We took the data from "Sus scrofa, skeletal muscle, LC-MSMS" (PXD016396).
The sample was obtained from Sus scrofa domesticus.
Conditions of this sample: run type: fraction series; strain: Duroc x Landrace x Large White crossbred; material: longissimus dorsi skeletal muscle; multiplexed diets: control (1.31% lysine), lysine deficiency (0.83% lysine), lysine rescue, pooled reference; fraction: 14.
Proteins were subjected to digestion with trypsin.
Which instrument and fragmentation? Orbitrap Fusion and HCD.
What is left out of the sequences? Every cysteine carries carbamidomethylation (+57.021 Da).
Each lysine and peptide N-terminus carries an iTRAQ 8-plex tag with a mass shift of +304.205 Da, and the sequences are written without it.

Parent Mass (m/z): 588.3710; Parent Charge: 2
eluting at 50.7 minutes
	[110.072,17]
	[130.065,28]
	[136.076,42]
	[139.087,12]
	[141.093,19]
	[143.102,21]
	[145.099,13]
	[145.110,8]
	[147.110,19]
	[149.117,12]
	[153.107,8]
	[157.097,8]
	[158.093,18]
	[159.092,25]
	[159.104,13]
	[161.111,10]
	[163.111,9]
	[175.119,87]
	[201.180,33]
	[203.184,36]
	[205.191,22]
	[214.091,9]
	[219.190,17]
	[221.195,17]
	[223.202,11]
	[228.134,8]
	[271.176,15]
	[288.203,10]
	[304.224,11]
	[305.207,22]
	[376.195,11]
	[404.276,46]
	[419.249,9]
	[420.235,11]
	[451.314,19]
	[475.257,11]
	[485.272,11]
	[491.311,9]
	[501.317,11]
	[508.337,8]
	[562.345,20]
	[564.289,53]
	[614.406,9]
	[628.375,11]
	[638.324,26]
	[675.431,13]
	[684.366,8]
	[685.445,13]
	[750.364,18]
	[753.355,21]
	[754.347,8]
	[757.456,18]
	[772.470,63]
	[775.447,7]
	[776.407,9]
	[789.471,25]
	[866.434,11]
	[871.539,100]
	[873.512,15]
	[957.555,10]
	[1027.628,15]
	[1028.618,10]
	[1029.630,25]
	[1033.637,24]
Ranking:
1. VSALNVLR (0.99)
Modified residues: only the fixed ones
Theoretical neutral mass: 1174.7341 Da
Precursor mass error: -5.6 ppm
Bonds covered: 7 of 7
From protein: Solute carrier family 25 member 12 (SLC25A12, A0A8D1PGY1)
Observed mass: 1174.727 Da
Residues whose order the peaks leave open: none
Ions assigned: 158.09 = y1-NH3, 175.12 = y1, 271.18 = y2-NH3, 288.20 = y2, 404.28 = b1, 491.31 = b2, 501.32 = y4, 562.35 = b3, 614.41 = y5, 675.43 = b4, 685.45 = y6, 772.47 = y7, 789.47 = b5